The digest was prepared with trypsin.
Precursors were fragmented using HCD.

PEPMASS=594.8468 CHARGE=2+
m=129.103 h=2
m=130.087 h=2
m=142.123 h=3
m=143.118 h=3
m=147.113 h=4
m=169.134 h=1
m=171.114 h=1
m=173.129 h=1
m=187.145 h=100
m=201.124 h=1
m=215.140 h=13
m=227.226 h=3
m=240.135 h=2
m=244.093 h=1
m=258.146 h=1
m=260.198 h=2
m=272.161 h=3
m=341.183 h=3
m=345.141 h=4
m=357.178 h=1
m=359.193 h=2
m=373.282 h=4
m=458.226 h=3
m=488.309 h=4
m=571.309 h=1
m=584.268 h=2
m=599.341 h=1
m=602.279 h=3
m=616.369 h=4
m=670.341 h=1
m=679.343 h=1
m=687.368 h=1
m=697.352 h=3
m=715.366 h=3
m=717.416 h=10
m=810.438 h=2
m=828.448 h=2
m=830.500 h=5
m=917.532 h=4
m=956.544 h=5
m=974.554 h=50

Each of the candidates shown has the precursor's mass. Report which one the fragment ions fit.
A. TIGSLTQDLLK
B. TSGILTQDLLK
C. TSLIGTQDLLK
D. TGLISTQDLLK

Answer: A (TIGSLTQDLLK). Count of matched b and y ions: 12 for A, 8 for B, 6 for C and 8 for D.

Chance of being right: 0.99
Interpreted peaks:
  129.103 y1-H2O+
  130.087 y1-NH3+
  143.118 int. IG-CO
  147.113 y1+
  171.114 int. IG
  173.129 int. SL-CO
  187.145 a2+
  201.124 int. SL
  215.140 b2+
  240.135 int. IGS-H2O
  244.093 int. QD
  258.146 int. IGS
  260.198 y2+
  272.161 b3+
  341.183 b4-H2O+
  345.141 int. TQD
  357.178 int. QDL
  359.193 b4+
  373.282 y3+
  458.226 int. LTQD
  488.309 y4+
  599.341 y5-NH3+
  616.369 y5+
  717.416 y6+
  830.500 y7+
  917.532 y8+
  956.544 y9-H2O+
  974.554 y9+